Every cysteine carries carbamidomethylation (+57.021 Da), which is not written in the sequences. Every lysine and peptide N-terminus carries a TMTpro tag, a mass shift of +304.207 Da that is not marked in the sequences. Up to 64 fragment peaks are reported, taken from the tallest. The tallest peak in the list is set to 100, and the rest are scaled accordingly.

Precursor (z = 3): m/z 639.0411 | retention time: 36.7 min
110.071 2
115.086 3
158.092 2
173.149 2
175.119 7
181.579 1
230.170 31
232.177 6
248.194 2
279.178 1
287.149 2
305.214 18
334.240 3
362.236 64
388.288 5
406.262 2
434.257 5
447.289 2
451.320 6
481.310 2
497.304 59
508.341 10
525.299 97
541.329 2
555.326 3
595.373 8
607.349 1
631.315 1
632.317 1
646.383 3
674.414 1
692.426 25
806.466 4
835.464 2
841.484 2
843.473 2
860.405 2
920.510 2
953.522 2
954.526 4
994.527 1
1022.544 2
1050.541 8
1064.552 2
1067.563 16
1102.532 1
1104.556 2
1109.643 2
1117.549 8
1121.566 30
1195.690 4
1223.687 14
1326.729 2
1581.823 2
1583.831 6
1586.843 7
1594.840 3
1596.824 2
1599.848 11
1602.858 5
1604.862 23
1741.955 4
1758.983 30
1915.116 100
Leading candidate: EKENNPSGK
Assignment confidence: 0.90
Chemical formula: C64[13C]21H142N16[15N]6O26 | Theoretical neutral mass: 1914.0992 Da | Explained intensity: 30% | Cleavages seen: 7 of 8 | Protein match: Lysine-specific demethylase 2A (Kdm2a, P59997) | Position in protein: 775-783 | Taxon: Mus musculus | Stretches of unproven order: K2-E3
Fragment ions:
110.071 2 ?
115.086 3 ?
158.092 2 ?
173.149 2 ?
175.119 7 ?
181.579 1 ?
230.170 31 ?
232.177 6 ?
248.194 2 ?
279.178 1 ?
287.149 2 ?
305.214 18 intact tag
334.240 3 ?
362.236 64 ?
388.288 5 ?
406.262 2 a1+
434.257 5 b1+
447.289 2 ?
451.320 6 y1+
481.310 2 ?
497.304 59 ?
508.341 10 y2+
525.299 97 ?
541.329 2 ?
555.326 3 b4++
595.373 8 y3+
607.349 1 ?
631.315 1 ?
632.317 1 ?
646.383 3 ?
674.414 1 y4-H2O+
692.426 25 y4+
806.466 4 y5+
835.464 2 ?
841.484 2 ?
843.473 2 ?
860.405 2 ?
920.510 2 y6+
953.522 2 ?
954.526 4 ?
994.527 1 ?
1022.544 2 ?
1050.541 8 ?
1064.552 2 ?
1067.563 16 ?
1102.532 1 ?
1104.556 2 ?
1109.643 2 b4+
1117.549 8 ?
1121.566 30 ?
1195.690 4 a5+
1223.687 14 b5+
1326.729 2 ?
1581.823 2 ?
1583.831 6 ?
1586.843 7 ?
1594.840 3 ?
1596.824 2 ?
1599.848 11 ?
1602.858 5 ?
1604.862 23 ?
1741.955 4 ?
1758.983 30 ?
1915.116 100 p+

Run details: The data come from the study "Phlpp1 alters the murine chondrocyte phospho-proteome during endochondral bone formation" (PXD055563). The sample material stems from Mus musculus. Protease used: trypsin. Instrument | Orbitrap Fusion Lumos.